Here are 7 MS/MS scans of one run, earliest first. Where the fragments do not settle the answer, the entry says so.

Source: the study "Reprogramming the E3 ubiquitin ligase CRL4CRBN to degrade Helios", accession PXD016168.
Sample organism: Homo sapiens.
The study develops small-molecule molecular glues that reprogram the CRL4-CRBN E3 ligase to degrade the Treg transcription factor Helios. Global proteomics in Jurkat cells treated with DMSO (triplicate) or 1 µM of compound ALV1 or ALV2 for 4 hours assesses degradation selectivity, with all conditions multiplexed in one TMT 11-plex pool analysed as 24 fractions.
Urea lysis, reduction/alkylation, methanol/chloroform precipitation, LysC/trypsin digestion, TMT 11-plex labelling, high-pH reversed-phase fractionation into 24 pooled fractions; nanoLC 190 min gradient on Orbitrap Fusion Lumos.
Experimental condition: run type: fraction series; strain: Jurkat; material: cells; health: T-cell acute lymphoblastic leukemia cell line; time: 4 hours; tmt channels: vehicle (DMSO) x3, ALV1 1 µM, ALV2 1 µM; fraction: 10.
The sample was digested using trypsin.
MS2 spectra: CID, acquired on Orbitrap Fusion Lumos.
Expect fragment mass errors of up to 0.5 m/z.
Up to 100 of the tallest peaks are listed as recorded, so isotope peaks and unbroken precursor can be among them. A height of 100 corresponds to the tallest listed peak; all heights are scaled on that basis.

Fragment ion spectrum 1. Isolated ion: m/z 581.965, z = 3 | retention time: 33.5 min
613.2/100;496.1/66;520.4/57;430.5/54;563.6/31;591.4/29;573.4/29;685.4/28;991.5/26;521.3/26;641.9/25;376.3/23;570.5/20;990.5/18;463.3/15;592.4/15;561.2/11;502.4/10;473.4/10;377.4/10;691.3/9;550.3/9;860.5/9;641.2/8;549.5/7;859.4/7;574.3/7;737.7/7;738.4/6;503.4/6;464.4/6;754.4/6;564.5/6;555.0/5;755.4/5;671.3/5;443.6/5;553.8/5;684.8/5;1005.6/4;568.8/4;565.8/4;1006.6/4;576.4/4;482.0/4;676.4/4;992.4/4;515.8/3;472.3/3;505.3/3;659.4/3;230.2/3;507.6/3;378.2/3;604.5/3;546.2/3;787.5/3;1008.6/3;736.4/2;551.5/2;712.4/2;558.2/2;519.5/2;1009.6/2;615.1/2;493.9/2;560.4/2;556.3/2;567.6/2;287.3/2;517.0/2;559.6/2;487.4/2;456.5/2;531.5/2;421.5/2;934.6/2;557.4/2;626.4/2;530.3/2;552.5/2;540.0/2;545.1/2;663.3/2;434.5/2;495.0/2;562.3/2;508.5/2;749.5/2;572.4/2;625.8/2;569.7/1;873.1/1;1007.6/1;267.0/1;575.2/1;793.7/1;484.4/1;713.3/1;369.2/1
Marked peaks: y(1) +K(tmt) 376.3 | y(2) +S 463.3 | y(3) +G 520.4 | y(4) +A 591.4 | y(5) +Y 754.4 | b(4) 712.4 | b(5) +M(ox) 859.4 | b(5)²⁺ 430.5 | b(6) +M 990.5 | b(6)²⁺ 496.1 | b(8)²⁺ +YA 613.2 | b(10)²⁺ +GS 684.8 | y(3)-H2O 502.4 | y(4)-H2O 573.4 | y(2) 13C 464.4 | y(3) 13C 521.3 | y(4) 13C 592.4 | b(4) 13C 713.3
Ranked matches:
1. (tmt)-PEQQM(ox)MYAGSK(tmt) (confidence 95%)
Theoretical neutral mass: 1742.8737 Da; Bonds covered: 7 of 10; Order not fixed by the main ion series: P1-Q4

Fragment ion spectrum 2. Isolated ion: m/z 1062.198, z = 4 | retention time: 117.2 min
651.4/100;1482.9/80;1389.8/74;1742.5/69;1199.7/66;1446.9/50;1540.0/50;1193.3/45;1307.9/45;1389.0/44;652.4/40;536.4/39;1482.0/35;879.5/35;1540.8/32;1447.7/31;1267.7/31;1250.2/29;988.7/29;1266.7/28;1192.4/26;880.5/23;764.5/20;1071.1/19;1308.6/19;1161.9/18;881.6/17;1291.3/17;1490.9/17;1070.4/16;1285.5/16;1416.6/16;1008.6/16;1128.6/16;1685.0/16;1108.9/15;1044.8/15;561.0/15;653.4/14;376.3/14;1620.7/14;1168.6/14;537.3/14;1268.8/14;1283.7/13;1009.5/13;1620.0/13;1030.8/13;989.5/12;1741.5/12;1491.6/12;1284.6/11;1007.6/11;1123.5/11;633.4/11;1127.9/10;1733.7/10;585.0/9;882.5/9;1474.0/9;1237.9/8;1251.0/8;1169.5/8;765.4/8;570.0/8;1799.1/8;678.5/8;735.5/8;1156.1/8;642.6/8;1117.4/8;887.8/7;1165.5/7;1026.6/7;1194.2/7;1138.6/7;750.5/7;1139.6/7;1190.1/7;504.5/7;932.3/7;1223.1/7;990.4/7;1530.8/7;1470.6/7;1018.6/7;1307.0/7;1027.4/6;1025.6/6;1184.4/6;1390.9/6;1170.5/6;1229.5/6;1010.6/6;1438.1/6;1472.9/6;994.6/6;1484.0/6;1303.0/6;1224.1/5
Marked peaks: y(1) +K(tmt) 376.3 | y(2) +C(cam) 536.4 | y(3) +D 651.4 | y(4) +I 764.5 | y(5) +D 879.5 | y(6) +E 1008.6 | y(7) +C(cam) 1168.6 | y(7)²⁺ 585.0 | y(8) +D 1283.7 | y(8)²⁺ 642.6 | y(10)²⁺ +DA 735.5 | y(17)²⁺ 1193.3 | y(30)³⁺ 1285.5 | b(4) 750.5 | b(7) +MGS 1025.6 | b(8) +L 1138.6 | b(9) +Q(deam) 1267.7 | b(16)²⁺ 1070.4 | b(17)²⁺ +D 1127.9 | b(19)²⁺ +ED 1250.2 | b(20)²⁺ +D 1307.9 | b(21)²⁺ +Y 1389.0 | b(22)²⁺ +D 1446.9 | b(23)²⁺ +A 1482.0 | b(24)²⁺ +D 1540.0 | b(25)²⁺ +C(cam) 1620.0 | y(3)-H2O 633.4 | b(7)-H2O 1007.6 | b(24)-H2O²⁺ 1530.8 | y(2) 13C 537.3 | y(3) 13C 652.4 | y(4) 13C 765.4 | y(5) 13C 880.5 | y(7) 13C 1169.5 | b(9) 13C 1268.8 | y(8) 13C 1284.6
Ranked matches:
1. (tmt)-YQQTMGSLQ(deam)PLC(cam)HSDYDEDDYDADC(cam)EDIDC(cam)K(tmt) (confidence 70%)
2. (tmt)-YQQ(deam)TMGSLQPLC(cam)HSDYDEDDYDADC(cam)EDIDC(cam)K(tmt) (confidence 10%)
3. (tmt)-YQ(deam)QTMGSLQPLC(cam)HSDYDEDDYDADC(cam)EDIDC(cam)K(tmt) (confidence 10%)
Too few site-determining ions to place the modification firmly.

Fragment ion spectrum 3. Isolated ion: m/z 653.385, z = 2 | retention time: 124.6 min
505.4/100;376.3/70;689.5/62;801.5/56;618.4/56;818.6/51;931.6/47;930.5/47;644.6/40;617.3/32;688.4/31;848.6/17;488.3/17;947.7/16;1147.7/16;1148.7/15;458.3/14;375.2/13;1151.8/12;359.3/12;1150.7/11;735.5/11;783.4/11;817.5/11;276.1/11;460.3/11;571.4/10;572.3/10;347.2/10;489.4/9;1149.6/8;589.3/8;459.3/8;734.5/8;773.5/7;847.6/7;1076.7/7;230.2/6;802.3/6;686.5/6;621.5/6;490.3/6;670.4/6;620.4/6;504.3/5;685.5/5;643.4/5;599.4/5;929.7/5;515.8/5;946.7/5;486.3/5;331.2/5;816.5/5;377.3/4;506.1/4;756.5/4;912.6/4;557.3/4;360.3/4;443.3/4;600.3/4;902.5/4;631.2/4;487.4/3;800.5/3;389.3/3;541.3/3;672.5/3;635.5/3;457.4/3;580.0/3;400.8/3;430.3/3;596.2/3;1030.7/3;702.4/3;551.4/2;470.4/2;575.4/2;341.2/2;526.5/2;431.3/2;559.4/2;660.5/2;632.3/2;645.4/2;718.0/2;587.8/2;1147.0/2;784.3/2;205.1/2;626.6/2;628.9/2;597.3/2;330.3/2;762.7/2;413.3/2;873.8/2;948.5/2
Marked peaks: y(1) +K(tmt) 376.3 | y(2) +E 505.4 | y(3) +L 618.4 | y(4) +A 689.5 | y(5) +E 818.6 | y(6) +L 931.6 | y(7) +V 1030.7 | b(2) +FG 205.1 | b(3) +A 276.1 | b(4) +V 375.2 | b(5) +L 488.3 | b(6) +E 617.3 | b(7) +A 688.4 | b(8) +L 801.5 | b(9) +E 930.5 | y(1)-NH3 359.3 | y(4)-NH3 672.5 | y(5)-H2O 800.5 | b(6)-H2O 599.4 | b(7)-H2O 670.4 | b(8)-H2O 783.4 | b(9)-H2O 912.6 | a(4) 347.2 | a(5) 460.3 | a(6) 589.3 | a(8) 773.5 | a(9) 902.5 | p-H2O²⁺ 644.6 | y(1)-NH3 13C 360.3 | y(1) 13C 377.3 | b(8)-H2O 13C 784.3
Ranked matches:
1. FGAVLEALEK(tmt) (confidence 99%)
Theoretical neutral mass: 1304.7543 Da; Bonds covered: 8 of 9; Order not fixed by the main ion series: F1-G2

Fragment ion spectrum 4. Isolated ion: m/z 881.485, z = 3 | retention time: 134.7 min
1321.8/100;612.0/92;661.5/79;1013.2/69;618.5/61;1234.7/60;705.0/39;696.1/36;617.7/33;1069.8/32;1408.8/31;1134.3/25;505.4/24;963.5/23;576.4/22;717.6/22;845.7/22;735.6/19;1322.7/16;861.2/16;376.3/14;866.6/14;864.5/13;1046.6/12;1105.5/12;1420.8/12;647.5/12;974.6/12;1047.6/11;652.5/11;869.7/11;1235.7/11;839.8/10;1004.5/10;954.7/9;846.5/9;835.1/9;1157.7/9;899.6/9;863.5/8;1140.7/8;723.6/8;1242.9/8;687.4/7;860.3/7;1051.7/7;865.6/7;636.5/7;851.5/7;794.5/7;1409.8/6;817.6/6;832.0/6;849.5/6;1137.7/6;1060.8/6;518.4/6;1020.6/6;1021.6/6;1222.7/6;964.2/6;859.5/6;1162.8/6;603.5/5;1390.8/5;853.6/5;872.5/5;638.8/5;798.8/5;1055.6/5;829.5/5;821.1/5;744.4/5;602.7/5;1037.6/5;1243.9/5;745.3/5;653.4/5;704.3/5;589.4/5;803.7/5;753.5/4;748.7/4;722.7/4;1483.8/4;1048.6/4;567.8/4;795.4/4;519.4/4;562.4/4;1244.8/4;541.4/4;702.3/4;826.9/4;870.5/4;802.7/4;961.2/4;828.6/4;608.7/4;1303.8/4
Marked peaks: y(1) +K(tmt) 376.3 | y(2) +E 505.4 | y(3) +I 618.5 | y(4) +V 717.6 | y(5) +Q 845.7 | y(6) +Q(deam) 974.6 | y(7) +Y 1137.7 | y(8) +P 1234.7 | y(10) +VS 1420.8 | y(12)²⁺ +NA 803.7 | b(4) 636.5 | b(5) +V 735.6 | b(6) +M 866.6 | b(8) +GN 1037.6 | b(9)²⁺ +N 576.4 | b(10) +A 1222.7 | b(10)²⁺ 612.0 | b(11)²⁺ +V 661.5 | b(12) +S 1408.8 | b(12)²⁺ 705.0 | b(13)²⁺ +P 753.5 | b(14)²⁺ +Y 835.1 | b(15)²⁺ +Q(deam) 899.6 | b(16)²⁺ +Q 963.5 | b(17)²⁺ +V 1013.2 | b(18)²⁺ +I 1069.8 | b(19)²⁺ +E 1134.3 | y(5)-NH3 828.6 | b(8)-NH3 1020.6 | b(12)-H2O 1390.8 | b(12)-H2O²⁺ 696.1 | y(15)²⁺ or b(16)-H2O²⁺ 954.7 | y(9) or b(11) 1321.8 | y(5) 13C 846.5 | y(8) 13C 1235.7 | b(12) 13C 1409.8
Ranked matches:
1. (tmt)-LGHVVMGNNAVSPYQ(deam)QVIEK(tmt) (confidence 80%)
2. (tmt)-LGHVVMGNNAVSPYQQ(deam)VIEK(tmt) (confidence 15%)
Too few site-determining ions to place the modification firmly.

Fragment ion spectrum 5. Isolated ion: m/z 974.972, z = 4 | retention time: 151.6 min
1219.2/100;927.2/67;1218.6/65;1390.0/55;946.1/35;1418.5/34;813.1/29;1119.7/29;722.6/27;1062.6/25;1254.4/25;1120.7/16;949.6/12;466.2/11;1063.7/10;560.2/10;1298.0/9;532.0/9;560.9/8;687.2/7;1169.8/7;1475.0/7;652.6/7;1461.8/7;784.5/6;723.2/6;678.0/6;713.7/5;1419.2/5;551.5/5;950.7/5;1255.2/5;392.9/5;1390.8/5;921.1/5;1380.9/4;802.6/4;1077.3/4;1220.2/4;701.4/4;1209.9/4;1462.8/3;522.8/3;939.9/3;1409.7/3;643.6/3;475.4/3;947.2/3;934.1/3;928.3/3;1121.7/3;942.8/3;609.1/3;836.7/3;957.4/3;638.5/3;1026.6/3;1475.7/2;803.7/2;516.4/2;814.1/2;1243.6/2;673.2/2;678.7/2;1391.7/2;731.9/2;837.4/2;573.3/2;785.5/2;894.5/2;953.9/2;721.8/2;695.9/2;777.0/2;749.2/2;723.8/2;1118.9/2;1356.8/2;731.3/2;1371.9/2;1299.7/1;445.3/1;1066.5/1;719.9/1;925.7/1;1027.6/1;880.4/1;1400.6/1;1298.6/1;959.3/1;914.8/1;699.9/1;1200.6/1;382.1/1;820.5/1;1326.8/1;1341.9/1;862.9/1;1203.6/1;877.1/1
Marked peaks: y(20)²⁺ 1077.3 | y(23)²⁺ +PVS 1218.6 | y(23)³⁺ 813.1 | y(24)²⁺ +A 1254.4 | y(25)²⁺ +S 1298.0 | y(27)²⁺ +PS 1390.0 | y(27)³⁺ 927.2 | y(28)²⁺ +G 1418.5 | y(28)³⁺ 946.1 | y(29)²⁺ +L 1475.0 | b(4) 516.4 | b(6) +GQ 701.4 | b(7) +T 802.6 | b(8) +F 949.6 | b(9) +L 1062.6 | b(9)²⁺ 532.0 | b(10) +G 1119.7 | b(14) 1461.8 | y(23)-H3PO4²⁺ 1169.8 | b(7) 13C 803.7 | b(8) 13C 950.7 | b(9) 13C 1063.7 | b(14) 13C 1462.8
Ranked matches:
1. (tmt)-AGSAGQTFLGPSSAPVSTDSPSLGGSQTLFHTS(ph)GQPR (confidence 35%)
2. (tmt)-AGSAGQTFLGPSSAPVSTDSPSLGGS(ph)QTLFHTSGQPR (confidence 20%)
3. (tmt)-AGSAGQTFLGPSSAPVSTDSPSLGGSQTLFHT(ph)SGQPR (confidence 15%)
4. (tmt)-AGSAGQTFLGPSSAPVSTDS(ph)PSLGGSQTLFHTSGQPR (confidence 10%)
Too few site-determining ions to place the modification firmly.

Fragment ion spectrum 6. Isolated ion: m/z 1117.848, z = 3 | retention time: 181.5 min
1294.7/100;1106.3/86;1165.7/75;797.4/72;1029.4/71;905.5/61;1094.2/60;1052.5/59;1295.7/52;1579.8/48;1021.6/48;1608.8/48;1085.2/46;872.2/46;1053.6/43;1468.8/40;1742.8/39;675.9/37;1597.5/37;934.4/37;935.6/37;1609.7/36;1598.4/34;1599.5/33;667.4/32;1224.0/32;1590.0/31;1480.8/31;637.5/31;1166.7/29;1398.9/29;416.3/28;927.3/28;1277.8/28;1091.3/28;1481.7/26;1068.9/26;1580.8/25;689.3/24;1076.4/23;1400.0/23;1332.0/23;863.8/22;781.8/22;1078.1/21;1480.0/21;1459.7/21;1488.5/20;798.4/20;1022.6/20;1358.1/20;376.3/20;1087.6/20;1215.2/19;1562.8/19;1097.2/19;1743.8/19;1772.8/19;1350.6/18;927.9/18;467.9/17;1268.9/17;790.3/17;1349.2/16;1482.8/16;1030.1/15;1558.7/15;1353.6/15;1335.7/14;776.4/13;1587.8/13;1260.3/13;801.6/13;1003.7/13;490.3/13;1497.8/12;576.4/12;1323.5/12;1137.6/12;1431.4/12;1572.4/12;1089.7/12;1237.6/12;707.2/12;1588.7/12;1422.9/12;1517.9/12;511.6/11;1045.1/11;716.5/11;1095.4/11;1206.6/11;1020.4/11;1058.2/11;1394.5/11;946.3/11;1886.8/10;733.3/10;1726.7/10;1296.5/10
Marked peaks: y(1) +K(tmt) 376.3 | y(2) +N 490.3 | y(3) +F 637.5 | y(4) +C(cam) 797.4 | y(5) +H 934.4 | y(5)²⁺ 467.9 | y(6) +S 1021.6 | y(9) +NNT 1350.6 | y(9)²⁺ 675.9 | y(11) +ND 1579.8 | y(11)²⁺ 790.3 | y(12) +Y 1742.8 | y(12)²⁺ 872.2 | y(14)²⁺ +WQ(deam) 1029.4 | y(15)²⁺ +E 1094.2 | y(17)²⁺ +FI 1224.0 | y(19)²⁺ +SE 1332.0 | y(21)²⁺ +C(cam)I 1468.8 | b(2) +(tmt)-AD 416.3 | b(3) +C(cam) 576.4 | b(4) +I 689.3 | b(5) +S 776.4 | b(6) +E 905.5 | b(7) +F 1052.5 | b(9) +IE 1294.7 | b(10) +W 1480.8 | b(12) +Q(deam)Y 1772.8 | b(13) +N 1886.8 | b(20)²⁺ 1358.1 | b(22)²⁺ +FN 1488.5 | y(17)-H2O²⁺ 1215.2 | b(20)-H2O²⁺ 1349.2 | b(21)-H2O²⁺ 1422.9 | a(8) 1137.6 | b(8) or b(17)²⁺ 1165.7 | y(4) 13C 798.4 | y(6) 13C 1022.6 | b(7) 13C 1053.6 | b(9) 13C 1295.7 | b(10) 13C 1481.7 | y(11) 13C 1580.8 | y(12) 13C 1743.8
Ranked matches:
1. (tmt)-ADC(cam)ISEFIEWQ(deam)YNDNNTSHC(cam)FNK(tmt) (confidence 45%)
2. (tmt)-ADC(cam)ISEFIEWQYN(deam)DNNTSHC(cam)FNK(tmt) (confidence 35%)
3. (tmt)-ADC(cam)ISEFIEWQYNDNNTSHC(cam)FNK(tmt) with an M+1 precursor (confidence 5%)
The 1 Da shift has two readings: isotope or deamidation.

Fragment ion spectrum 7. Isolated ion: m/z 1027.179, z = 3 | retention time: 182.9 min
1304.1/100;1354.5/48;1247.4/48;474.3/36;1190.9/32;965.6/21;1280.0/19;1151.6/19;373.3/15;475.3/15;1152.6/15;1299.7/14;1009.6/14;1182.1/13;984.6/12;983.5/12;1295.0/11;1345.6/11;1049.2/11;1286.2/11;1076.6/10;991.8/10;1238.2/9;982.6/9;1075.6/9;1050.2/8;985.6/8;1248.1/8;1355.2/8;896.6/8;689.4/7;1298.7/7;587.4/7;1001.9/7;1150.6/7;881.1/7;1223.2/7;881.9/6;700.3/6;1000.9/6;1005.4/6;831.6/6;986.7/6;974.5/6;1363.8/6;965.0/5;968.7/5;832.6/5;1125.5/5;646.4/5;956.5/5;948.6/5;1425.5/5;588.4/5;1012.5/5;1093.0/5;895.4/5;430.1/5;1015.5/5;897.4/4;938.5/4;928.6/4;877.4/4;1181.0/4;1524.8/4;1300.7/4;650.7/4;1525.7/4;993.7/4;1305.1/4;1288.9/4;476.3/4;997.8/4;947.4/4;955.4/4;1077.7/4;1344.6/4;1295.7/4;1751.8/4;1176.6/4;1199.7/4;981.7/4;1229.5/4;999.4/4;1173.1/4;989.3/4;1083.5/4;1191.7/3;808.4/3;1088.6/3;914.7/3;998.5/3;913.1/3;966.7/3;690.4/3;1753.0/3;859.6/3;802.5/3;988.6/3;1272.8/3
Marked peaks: y(3) +PTR 373.3 | y(4) +T 474.3 | y(5) +L 587.4 | y(6) +L 700.3 | y(8) +DL 928.6 | y(11) +TLG 1199.7 | y(20)²⁺ 1049.2 | b(4) 646.4 | b(6) +YS 896.6 | b(7) +S 983.5 | b(9) +PA 1151.6 | b(11) +PD 1363.8 | b(19)²⁺ 1076.6 | b(21)²⁺ +DL 1190.9 | b(22)²⁺ +L 1247.4 | b(23)²⁺ +L 1304.1 | b(24)²⁺ +T 1354.5 | b(17)-H2O²⁺ 982.6 | b(22)-H2O²⁺ 1238.2 | b(23)-H2O²⁺ 1295.0 | b(17)²⁺ or y(19)-H2O²⁺ 991.8 | b(11)-H2O or b(24)-H2O²⁺ 1345.6 | y(4) 13C 475.3 | b(6) 13C 897.4 | b(9) 13C 1152.6
Ranked matches:
1. (tmt)-SSLQ(deam)YSSPAPDGC(cam)GDQTLGDLLLTPTR (confidence 60%)
2. (tmt)-SSLQYSSPAPDGC(cam)GDQ(deam)TLGDLLLTPTR (confidence 15%)
Too few site-determining ions to place the modification firmly.